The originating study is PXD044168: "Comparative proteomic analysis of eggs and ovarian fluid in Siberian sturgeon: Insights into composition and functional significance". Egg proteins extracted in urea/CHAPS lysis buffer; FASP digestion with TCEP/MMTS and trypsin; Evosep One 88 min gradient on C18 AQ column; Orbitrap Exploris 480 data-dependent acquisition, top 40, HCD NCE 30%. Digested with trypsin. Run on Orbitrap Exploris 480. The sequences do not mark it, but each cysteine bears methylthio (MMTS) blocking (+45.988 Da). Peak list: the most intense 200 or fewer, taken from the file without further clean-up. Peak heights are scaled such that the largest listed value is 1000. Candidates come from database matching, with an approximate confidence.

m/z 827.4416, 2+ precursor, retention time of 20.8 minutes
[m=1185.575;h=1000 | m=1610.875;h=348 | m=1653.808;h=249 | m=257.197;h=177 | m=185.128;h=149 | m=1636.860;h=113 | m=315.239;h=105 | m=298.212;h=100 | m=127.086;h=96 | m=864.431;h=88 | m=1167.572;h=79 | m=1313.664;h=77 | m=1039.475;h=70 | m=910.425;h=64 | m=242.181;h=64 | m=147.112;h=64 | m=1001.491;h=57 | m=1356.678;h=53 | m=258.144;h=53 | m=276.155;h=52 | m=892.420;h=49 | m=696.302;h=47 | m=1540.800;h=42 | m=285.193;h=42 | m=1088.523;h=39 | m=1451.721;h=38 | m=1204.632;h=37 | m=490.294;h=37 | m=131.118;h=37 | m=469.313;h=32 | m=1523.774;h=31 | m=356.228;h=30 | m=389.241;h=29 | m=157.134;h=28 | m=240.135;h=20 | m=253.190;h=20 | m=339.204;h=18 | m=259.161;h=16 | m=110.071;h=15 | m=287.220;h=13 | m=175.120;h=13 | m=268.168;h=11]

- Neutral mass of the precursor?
  First m/z − 1.00728, then × 2: 1652.869 Da.

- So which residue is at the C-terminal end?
  The residue is lysine (K).

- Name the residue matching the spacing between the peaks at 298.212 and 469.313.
  Measured gap 171.101 versus residue mass 171.101: a match to lysine (K) with carbamylation.

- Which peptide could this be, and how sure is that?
    IALK[Carbamyl]PSHSSEATIEK (0.90)

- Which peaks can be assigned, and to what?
  y1+ 147.112, y2+ 276.155, y3+ 389.241, y8+ 864.431, y9+ 1001.491, y10+ 1088.523, y11+ 1185.575, y12+ 1356.678, y14+ 1540.800, b2+ 185.128, b3+ 298.212, b4+ 469.313, y2-H2O+ 258.144, y11-H2O+ 1167.572, y14-NH3+ 1523.774, a2+ 157.134, int. LK[Carbamyl]-CO 257.197, int. LK[Carbamyl] 285.193, int. ALK[Carbamyl] 356.228, imm H 110.071

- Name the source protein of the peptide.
  Vitellogenin (E1AW13), residues 1015 to 1029; number of other genes with the same peptide: 1.

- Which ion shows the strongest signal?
  m/z 1185.575 is identified as y11+, representing the last 11 residues (PSHSSEATIEK), charge 1+.

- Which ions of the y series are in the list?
  y1, y2, y3, y8, y9, y10, y11, y12 and y14.